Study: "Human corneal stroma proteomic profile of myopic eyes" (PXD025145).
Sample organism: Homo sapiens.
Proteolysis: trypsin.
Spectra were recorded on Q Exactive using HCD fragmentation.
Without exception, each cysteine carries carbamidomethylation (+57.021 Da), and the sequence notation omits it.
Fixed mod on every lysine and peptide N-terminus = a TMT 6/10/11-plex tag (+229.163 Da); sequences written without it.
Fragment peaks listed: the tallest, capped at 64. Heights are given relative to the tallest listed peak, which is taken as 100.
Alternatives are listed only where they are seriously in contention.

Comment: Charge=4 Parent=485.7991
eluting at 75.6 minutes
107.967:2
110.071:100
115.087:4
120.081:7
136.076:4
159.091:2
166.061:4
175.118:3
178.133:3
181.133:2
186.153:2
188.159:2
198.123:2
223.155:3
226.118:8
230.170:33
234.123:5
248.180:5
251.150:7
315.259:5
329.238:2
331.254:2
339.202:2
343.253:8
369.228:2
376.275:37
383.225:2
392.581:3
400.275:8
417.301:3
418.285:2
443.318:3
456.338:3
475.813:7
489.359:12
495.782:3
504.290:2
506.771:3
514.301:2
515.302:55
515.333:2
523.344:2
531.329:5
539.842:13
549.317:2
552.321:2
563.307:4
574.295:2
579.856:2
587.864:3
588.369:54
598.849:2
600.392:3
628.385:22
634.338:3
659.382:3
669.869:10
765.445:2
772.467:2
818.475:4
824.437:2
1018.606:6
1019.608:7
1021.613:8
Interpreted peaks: no assignments
Best match: unassigned